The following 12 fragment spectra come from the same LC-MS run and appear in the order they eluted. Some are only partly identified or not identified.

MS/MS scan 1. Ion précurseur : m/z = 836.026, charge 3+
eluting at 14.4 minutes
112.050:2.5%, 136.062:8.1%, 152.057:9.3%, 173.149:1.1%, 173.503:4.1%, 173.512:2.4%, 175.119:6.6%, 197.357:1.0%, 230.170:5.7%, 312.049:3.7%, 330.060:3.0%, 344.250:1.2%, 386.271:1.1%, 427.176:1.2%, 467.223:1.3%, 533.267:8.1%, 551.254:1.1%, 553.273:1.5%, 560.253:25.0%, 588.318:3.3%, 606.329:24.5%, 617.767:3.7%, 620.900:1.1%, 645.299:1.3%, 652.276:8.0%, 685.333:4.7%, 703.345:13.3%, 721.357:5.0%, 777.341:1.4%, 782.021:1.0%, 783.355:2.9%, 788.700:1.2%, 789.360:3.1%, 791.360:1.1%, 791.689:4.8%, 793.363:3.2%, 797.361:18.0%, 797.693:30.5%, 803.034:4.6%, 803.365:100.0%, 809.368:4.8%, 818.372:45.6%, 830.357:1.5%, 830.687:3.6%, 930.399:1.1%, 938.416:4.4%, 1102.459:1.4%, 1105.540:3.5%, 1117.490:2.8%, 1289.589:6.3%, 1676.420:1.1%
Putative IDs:
1) (tmt)-RQSSSSAGDS(ph)DGEREDSAAER [0.90]
Elemental formula: C89[13C]4H154N32[15N]O46P
Calculated mass: 2505.0568 Da
Measured neutral mass: 2505.056 Da
Labelled peaks: 175.119 is y1 | 230.170 is cleaved tag | 386.271 is b1 | 467.223 is y8++ | 533.267 is y5 | 551.254 is y10-H2O++ | 553.273 is b9++ | 560.253 is y10++ | 617.767 is y11++ | 645.299 is b11-H3PO4++ | 652.276 is y12-H3PO4++ | 777.341 is y7 | 803.365 is p-H3PO4+++ | 830.357 is p-NH3+++ | 830.687 is p-NH3+++ isotope | 938.416 is b16-H3PO4++ | 1105.540 is b9 | 1117.490 is b20-H3PO4++ | 1289.589 is b11-H3PO4

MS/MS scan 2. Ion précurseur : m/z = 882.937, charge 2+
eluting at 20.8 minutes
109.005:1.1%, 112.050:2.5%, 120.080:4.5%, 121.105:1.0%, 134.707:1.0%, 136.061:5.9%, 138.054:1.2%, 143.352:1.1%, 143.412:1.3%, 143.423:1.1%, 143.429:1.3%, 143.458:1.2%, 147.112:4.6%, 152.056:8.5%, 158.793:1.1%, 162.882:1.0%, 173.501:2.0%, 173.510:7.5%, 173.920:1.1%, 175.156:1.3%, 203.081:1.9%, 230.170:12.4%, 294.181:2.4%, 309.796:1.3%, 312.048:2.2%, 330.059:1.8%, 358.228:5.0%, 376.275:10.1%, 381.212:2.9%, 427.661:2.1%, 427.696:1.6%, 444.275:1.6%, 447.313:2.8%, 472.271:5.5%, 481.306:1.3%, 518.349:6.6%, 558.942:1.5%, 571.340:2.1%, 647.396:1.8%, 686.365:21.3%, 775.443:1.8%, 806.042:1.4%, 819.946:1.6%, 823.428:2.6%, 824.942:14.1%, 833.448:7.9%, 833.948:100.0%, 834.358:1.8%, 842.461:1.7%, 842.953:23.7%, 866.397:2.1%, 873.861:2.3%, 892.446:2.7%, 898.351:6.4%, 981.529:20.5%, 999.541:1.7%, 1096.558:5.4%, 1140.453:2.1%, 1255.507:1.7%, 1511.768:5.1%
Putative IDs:
1) (tmt)-QNVDHS(ph)QEAAK(tmt) [0.99]
Elemental formula: C65[13C]8H120N19[15N]2O27P
Calculated mass: 1763.8609 Da
Measured neutral mass: 1763.859 Da
Labelled peaks: 230.170 is cleaved tag | 358.228 is b1 | 376.275 is y1 | 444.275 is a2 | 447.313 is y2 | 472.271 is b2 | 518.349 is y3 | 571.340 is b3 | 647.396 is y4 | 686.365 is b4 | 775.443 is y5 | 823.428 is b5 | 833.948 is p-H3PO4++ | 892.446 is b6-H3PO4 | 981.529 is y7-H3PO4 | 1096.558 is y8-H3PO4

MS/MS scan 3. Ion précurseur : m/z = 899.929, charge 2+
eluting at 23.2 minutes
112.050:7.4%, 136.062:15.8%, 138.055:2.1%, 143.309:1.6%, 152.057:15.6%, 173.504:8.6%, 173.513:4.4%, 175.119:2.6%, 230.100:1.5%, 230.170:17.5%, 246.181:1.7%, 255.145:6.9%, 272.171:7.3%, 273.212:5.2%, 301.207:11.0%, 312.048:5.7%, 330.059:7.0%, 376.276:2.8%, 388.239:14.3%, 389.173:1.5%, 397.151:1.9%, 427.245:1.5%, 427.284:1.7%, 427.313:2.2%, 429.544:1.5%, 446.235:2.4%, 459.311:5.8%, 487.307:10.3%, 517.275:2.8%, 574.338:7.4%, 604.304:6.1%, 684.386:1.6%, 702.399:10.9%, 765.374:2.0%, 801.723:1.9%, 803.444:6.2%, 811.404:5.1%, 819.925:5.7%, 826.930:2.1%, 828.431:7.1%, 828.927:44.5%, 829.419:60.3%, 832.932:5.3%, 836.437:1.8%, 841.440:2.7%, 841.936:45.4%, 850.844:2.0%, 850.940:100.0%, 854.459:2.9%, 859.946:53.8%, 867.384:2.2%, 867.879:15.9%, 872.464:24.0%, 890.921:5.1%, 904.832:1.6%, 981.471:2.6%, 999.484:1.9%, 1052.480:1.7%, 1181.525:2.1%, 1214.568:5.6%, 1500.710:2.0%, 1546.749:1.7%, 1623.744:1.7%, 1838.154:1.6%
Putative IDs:
1) (tmt)-ASVSQTS(ph)PQSASSPR [0.99]
Elemental formula: C67[13C]4H121N21[15N]O30P
Calculated mass: 1797.8461 Da
Measured neutral mass: 1797.843 Da
Labelled peaks: 175.119 is y1 | 230.170 is cleaved tag | 255.145 is y2-NH3 | 272.171 is y2 | 273.212 is a1 | 301.207 is b1 | 388.239 is b2 | 446.235 is y4 | 459.311 is a3 | 487.307 is b3 | 517.275 is y5 | 574.338 is b4 | 604.304 is y6 | 684.386 is b5-H2O | 702.399 is b5 | 803.444 is b6 | 811.404 is y8-H2O | 829.419 is y8 | 850.940 is p-H3PO4++ | 872.464 is b7-H3PO4 | 890.921 is p-H2O++ | 999.484 is y10-H3PO4 | 1214.568 is y12-H3PO4

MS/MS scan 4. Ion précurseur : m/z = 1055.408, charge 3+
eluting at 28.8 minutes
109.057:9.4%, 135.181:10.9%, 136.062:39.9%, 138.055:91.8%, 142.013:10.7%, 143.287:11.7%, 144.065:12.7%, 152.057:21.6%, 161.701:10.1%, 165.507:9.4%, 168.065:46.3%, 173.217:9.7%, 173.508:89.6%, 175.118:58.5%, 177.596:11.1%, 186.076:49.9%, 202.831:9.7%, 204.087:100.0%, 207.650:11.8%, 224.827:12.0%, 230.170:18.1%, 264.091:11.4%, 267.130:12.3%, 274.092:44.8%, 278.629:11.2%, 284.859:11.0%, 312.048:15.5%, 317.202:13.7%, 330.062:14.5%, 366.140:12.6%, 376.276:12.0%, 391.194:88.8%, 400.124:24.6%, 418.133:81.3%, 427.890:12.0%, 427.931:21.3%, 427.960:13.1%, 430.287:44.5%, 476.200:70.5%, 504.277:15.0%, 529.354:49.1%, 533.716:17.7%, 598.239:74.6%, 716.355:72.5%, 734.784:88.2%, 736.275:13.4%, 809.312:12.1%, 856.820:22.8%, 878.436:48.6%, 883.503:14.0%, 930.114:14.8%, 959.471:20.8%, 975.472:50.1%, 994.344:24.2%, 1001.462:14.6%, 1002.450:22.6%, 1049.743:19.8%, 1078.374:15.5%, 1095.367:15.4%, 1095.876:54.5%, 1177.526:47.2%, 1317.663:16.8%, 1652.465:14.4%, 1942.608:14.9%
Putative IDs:
1) (tmt)-SLVC(cam)NGDSDC(cam)DEDSADEDRC(cam)EDSER [0.99]
Elemental formula: C115[13C]4H187N36[15N]O58S3
Calculated mass: 3163.2087 Da
Measured neutral mass: 3163.202 Da
Labelled peaks: 175.118 is y1 | 230.170 is cleaved tag | 317.202 is b1 | 391.194 is y3 | 430.287 is b2 | 476.200 is y7++ | 529.354 is b3 | 533.716 is y8++ | 598.239 is y9++ | 734.784 is y12++ | 856.820 is y14++ | 975.472 is b7 | 994.344 is y16++ | 1049.743 is p-NH3+++ | 1095.367 is y18++ | 1177.526 is b9

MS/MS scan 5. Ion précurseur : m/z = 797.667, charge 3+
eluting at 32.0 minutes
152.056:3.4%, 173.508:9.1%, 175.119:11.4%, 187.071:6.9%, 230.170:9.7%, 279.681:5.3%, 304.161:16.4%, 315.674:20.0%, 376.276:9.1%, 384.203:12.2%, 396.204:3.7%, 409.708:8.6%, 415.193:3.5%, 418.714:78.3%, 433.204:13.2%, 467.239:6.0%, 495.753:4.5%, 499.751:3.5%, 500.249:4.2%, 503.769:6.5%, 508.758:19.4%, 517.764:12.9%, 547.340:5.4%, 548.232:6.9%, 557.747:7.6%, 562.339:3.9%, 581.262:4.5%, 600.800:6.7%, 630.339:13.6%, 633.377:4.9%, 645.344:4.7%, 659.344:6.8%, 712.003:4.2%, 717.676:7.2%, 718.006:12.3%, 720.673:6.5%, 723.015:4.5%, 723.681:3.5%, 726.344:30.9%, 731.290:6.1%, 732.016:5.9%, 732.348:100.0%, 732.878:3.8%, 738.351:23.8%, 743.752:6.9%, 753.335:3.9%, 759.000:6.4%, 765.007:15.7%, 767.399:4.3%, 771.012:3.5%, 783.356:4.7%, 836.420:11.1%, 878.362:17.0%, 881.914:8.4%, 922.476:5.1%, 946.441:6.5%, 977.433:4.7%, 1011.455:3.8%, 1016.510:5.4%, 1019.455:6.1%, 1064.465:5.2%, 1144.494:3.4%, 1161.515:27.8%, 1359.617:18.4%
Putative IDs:
1) (tmt)-ERDHS(ph)PTPSVFNS(ph)DEER [0.99]
Elemental formula: C90[13C]4H146N27[15N]O41P2
Calculated mass: 2389.9780 Da
Measured neutral mass: 2389.979 Da
Labelled peaks: 175.119 is y1 | 230.170 is cleaved tag | 304.161 is y2 | 315.674 is b3++ | 384.203 is b4++ | 415.193 is y3-H2O | 418.714 is b5-H3PO4++ | 433.204 is y3 | 467.239 is b6-H3PO4++ | 517.764 is b7-H3PO4++ | 548.232 is y4 | 557.747 is b7-H2O++ | 581.262 is y10-H3PO4++ | 630.339 is b3 | 659.344 is b10-H3PO4++ | 731.290 is y6-H3PO4 | 732.878 is b11-H3PO4++ | 765.007 is p-H3PO4+++ | 767.399 is b4 | 836.420 is b5-H3PO4 | 878.362 is y7-H3PO4 | 977.433 is y8-H3PO4 | 1064.465 is y9-H3PO4 | 1161.515 is y10-H3PO4 | 1359.617 is y12-H3PO4

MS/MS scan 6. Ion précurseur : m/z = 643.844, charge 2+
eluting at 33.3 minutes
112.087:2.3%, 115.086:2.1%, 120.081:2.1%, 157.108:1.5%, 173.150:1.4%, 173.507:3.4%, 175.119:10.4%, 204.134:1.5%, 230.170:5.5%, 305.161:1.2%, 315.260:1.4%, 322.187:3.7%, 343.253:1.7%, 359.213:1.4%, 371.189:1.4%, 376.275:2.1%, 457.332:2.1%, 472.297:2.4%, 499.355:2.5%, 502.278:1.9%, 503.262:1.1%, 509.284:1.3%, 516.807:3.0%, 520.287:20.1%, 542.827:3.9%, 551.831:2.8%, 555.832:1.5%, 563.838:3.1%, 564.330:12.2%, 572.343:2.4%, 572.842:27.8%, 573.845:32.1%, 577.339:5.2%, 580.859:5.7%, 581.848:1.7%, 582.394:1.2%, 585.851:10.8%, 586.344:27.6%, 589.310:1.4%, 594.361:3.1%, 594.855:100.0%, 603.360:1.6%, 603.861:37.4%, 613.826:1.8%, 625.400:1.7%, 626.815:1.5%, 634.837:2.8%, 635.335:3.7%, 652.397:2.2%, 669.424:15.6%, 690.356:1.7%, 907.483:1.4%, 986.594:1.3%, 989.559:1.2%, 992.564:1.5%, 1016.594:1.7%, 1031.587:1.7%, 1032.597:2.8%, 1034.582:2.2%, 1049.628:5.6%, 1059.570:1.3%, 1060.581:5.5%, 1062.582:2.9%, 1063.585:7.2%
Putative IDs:
1) (tmt)-IRTS(ph)PTFR [0.98]
Elemental formula: C51[13C]4H93N15[15N]O17P
Calculated mass: 1285.6747 Da
Measured neutral mass: 1285.673 Da
Labelled peaks: 112.087 is R-NH3 immonium | 120.081 is F immonium | 157.108 is y1-H2O | 175.119 is y1 | 230.170 is cleaved tag | 305.161 is y2-NH3 | 315.260 is a1 | 322.187 is y2 | 343.253 is b1 | 499.355 is b2 | 502.278 is y4-H2O | 503.262 is y4-NH3 | 520.287 is y4 | 582.394 is b3-H2O | 589.310 is y5-H3PO4 | 594.855 is p-H3PO4++ | 634.837 is p-H2O++ | 635.335 is p-NH3++ | 669.424 is b4-H3PO4 | 690.356 is y6-H3PO4

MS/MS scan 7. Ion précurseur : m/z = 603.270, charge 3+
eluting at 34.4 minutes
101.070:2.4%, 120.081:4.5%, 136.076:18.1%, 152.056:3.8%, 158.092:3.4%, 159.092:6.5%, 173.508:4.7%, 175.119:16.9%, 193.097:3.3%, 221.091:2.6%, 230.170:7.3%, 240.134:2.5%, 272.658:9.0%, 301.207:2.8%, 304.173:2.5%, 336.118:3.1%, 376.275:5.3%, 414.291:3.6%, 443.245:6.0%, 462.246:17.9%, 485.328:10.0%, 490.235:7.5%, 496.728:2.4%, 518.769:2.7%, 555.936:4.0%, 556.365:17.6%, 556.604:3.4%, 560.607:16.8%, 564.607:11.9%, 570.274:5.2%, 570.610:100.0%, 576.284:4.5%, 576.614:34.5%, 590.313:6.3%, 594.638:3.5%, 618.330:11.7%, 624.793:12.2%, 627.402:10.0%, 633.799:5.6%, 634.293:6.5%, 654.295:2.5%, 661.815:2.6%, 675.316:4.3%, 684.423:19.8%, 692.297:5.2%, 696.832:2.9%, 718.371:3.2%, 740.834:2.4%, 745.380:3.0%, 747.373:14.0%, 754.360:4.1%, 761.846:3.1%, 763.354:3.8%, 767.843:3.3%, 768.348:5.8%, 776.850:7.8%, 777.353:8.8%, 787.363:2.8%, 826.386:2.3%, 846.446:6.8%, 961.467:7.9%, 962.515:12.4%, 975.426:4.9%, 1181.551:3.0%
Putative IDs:
1) (tmt)-GSS(ph)FQSGRDDTWR [0.70]
2) (tmt)-GS(ph)SFQSGRDDTWR [0.25]
Measured neutral mass: 1806.788 Da
Labelled peaks (top candidate): 101.070 is Q immonium | 120.081 is F immonium | 158.092 is y1-NH3 | 159.092 is W immonium | 175.119 is y1 | 230.170 is cleaved tag | 443.245 is b3-H3PO4 | 462.246 is y3 | 496.728 is y8++ | 570.610 is p-H3PO4+++ | 590.313 is b4-H3PO4 | 624.793 is b10-H3PO4++ | 634.293 is y10++ | 675.316 is b11-H3PO4++ | 692.297 is y5 | 718.371 is b5-H3PO4 | 975.426 is y8-NH3

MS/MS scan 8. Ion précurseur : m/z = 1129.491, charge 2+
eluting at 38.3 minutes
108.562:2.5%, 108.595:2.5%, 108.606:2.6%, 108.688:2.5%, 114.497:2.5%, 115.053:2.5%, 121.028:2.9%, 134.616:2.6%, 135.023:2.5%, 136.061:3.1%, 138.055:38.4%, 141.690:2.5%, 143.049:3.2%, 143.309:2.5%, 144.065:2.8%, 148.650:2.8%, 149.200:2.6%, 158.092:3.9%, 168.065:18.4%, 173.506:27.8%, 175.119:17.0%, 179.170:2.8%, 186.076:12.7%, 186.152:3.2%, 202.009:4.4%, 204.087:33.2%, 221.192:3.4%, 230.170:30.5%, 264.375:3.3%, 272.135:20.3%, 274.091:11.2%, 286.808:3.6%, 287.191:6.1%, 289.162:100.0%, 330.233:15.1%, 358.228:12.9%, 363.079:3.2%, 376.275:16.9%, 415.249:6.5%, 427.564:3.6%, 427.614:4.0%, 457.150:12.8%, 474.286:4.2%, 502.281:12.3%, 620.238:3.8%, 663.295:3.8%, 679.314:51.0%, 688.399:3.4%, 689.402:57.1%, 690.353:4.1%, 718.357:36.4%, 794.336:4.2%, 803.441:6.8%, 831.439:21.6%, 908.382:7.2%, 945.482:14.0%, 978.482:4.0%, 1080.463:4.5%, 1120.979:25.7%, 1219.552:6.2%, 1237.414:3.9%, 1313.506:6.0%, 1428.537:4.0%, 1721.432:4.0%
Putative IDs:
1) (tmt)-GAGSSEINC(cam)NMNDFQDNR [0.99]
Elemental formula: C86[13C]4H141N28[15N]O35S2
Calculated mass: 2256.9691 Da
Measured neutral mass: 2256.967 Da
Labelled peaks: 158.092 is y1-NH3 | 175.119 is y1 | 230.170 is cleaved tag | 272.135 is y2-NH3 | 287.191 is b1 | 289.162 is y2 | 330.233 is a2 | 358.228 is b2 | 415.249 is b3 | 474.286 is a4 | 502.281 is b4 | 679.314 is y5 | 718.357 is b6 | 794.336 is y6 | 803.441 is a7 | 831.439 is b7 | 908.382 is y7 | 945.482 is b8 | 1120.979 is p-NH3++ | 1219.552 is b10 | 1313.506 is y10

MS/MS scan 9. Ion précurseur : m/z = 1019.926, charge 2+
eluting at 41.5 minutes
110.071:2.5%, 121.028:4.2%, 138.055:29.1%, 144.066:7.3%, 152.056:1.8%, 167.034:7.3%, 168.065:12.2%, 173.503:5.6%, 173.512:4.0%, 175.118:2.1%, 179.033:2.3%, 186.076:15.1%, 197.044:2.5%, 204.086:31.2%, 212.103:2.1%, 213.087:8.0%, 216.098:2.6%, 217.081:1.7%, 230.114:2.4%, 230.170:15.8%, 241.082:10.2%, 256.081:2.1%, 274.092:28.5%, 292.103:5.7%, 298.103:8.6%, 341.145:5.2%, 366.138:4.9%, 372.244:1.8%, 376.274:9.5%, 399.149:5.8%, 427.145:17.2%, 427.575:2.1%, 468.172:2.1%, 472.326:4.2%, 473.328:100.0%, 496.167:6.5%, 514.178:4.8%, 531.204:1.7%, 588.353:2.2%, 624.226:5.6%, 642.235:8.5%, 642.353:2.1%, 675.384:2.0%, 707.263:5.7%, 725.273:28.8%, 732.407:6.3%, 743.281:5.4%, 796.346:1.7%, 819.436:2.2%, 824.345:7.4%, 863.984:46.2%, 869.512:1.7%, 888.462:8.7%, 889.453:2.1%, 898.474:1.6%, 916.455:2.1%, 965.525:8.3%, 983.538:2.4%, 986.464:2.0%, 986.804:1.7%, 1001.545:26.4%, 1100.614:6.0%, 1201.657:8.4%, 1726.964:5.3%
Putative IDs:
1) (ac)-S(ph)EGESQTVLS(ph)SGSDPK(tmt) [0.95]
Elemental formula: C74[13C]4H130N19[15N]O39P2
Calculated mass: 2037.8384 Da
Measured neutral mass: 2037.837 Da
Labelled peaks: 230.170 is cleaved tag | 241.082 is b2-H3PO4 | 298.103 is b3-H3PO4 | 376.274 is y1 | 427.145 is b4-H3PO4 | 473.328 is y2 | 514.178 is b5-H3PO4 | 588.353 is y3 | 642.235 is b6-H3PO4 | 675.384 is y4 | 732.407 is y5 | 743.281 is b7-H3PO4 | 819.436 is y6 | 888.462 is y7-H3PO4 | 1001.545 is y8-H3PO4 | 1100.614 is y9-H3PO4 | 1201.657 is y10-H3PO4

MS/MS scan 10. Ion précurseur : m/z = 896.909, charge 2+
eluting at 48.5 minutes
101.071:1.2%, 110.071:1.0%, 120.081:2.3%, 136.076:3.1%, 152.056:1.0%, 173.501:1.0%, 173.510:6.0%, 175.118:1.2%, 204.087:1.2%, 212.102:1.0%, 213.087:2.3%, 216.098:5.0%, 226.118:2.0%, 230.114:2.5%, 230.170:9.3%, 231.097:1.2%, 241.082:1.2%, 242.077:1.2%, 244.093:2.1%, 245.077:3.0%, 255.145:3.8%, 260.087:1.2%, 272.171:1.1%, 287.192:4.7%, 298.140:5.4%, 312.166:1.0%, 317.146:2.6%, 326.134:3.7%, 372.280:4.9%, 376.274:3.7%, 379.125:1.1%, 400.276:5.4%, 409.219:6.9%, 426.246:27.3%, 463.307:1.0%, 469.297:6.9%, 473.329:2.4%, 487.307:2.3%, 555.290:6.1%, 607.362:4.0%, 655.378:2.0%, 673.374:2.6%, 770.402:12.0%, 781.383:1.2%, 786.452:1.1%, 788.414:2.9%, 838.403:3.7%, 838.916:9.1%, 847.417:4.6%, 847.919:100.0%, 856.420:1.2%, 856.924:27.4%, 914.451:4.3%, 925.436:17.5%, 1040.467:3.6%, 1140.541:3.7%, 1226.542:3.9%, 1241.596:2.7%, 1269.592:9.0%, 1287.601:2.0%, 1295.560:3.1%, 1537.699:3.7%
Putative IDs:
1) (tmt)-GLS(ph)WDSGPEEPGPR [0.99]
Elemental formula: C72[13C]4H115N19[15N]O28P
Calculated mass: 1791.8032 Da
Measured neutral mass: 1791.803 Da
Labelled peaks: 175.118 is y1 | 230.170 is cleaved tag | 242.077 is int. DSG-H2O | 255.145 is y2-NH3 | 260.087 is int. DSG | 272.171 is y2 | 287.192 is b1 | 312.166 is y3-NH3 | 372.280 is a2 | 400.276 is b2 | 409.219 is y4-NH3 | 426.246 is y4 | 469.297 is b3-H3PO4 | 555.290 is y5 | 655.378 is b4-H3PO4 | 770.402 is b5-H3PO4 | 781.383 is y7 | 838.403 is y8 | 847.919 is p-H3PO4++ | 914.451 is b7-H3PO4 | 925.436 is y9 | 1040.467 is y10 | 1140.541 is b9-H3PO4 | 1226.542 is y11 | 1269.592 is b10-H3PO4 | 1295.560 is y12-H3PO4

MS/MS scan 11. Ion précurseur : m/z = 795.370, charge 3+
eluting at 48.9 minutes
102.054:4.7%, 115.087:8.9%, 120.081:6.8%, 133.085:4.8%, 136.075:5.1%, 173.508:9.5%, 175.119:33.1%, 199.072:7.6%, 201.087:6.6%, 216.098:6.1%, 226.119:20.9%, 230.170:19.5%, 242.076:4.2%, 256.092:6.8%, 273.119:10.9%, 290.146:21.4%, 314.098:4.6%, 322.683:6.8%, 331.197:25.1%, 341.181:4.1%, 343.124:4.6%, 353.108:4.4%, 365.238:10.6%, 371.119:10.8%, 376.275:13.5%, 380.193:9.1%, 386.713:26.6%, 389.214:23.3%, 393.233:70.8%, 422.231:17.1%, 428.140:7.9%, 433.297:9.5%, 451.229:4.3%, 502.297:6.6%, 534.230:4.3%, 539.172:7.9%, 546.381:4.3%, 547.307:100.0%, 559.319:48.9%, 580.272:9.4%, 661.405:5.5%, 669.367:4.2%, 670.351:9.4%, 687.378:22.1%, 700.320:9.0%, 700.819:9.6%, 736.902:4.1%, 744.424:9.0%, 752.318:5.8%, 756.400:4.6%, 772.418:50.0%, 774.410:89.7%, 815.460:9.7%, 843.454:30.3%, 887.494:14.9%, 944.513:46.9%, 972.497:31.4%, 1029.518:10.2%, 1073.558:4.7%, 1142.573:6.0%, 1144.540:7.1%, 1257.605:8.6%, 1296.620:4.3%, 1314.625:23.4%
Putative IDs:
1) (tmt)-YPGPQAEGDS(ph)EGLSQGLVDR [0.99]
Elemental formula: C95[13C]4H156N26[15N]O39P
Calculated mass: 2383.0896 Da
Measured neutral mass: 2383.088 Da
Labelled peaks: 102.054 is E immonium | 136.075 is Y immonium | 175.119 is y1 | 201.087 is int. AE | 216.098 is int. SQ | 226.119 is int. PQ | 230.170 is cleaved tag | 273.119 is y2-NH3 | 290.146 is y2 | 365.238 is a1 | 380.193 is int. PGPQ | 389.214 is y3 | 393.233 is b1 | 451.229 is int. PGPQA | 502.297 is y4 | 547.307 is b3 | 559.319 is y5 | 580.272 is int. PGPQAE | 669.367 is y6-H2O | 670.351 is y6-NH3 | 687.378 is y6 | 744.424 is a5 | 756.400 is y7-H2O | 772.418 is b5 | 774.410 is y7 | 815.460 is a6 | 843.454 is b6 | 887.494 is y8 | 944.513 is y9 | 972.497 is b7 | 1029.518 is b8 | 1073.558 is y10 | 1142.573 is y11-H3PO4 | 1144.540 is b9 | 1257.605 is y12-H3PO4 | 1314.625 is y13-H3PO4

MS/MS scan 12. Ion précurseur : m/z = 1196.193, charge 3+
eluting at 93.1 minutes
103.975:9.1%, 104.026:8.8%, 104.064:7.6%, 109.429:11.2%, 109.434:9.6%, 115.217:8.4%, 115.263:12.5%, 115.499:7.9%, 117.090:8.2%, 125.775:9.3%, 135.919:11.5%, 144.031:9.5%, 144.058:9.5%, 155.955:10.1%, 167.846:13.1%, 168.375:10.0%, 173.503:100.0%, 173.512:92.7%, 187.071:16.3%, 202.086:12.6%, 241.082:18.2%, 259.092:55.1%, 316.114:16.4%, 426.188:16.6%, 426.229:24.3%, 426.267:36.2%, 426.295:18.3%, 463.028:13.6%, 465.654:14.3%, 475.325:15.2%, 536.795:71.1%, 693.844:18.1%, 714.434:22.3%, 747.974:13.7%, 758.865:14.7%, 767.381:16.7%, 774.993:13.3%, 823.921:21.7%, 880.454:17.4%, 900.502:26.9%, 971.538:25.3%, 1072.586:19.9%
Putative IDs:
1) (tmt)-AVNSLGEATC(cam)TAELIVETM(ox)EEGEGEGEEEEE [0.60]
Measured neutral mass: 3585.557 Da
Labelled peaks: 259.092 is y2-H2O | 714.434 is b5 | 900.502 is b7 | 971.538 is b8 | 1072.586 is b9

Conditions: Sample source (organism): Homo sapiens. SDS lysis of frozen tumour tissue, pooling per subgroup, trypsin digestion, TMT 4-plex labelling, basic pH RP fractionation into 12 fractions, TiO2 phosphopeptide enrichment; nanoLC-MS/MS on Orbitrap Fusion/Velos, HCD, data-dependent. Conditions of this sample: material: pituitary tumour tissue; clinical group: non-functioning pituitary tumour; extract: TiO2 phosphopeptide enrichment; tmt channels: non-invasive/non-recurrent (126), invasive (127, 129), recurrent (130); fraction: bRPLC fraction 7. Digestion protease: trypsin. Peptide fragmentation: HCD.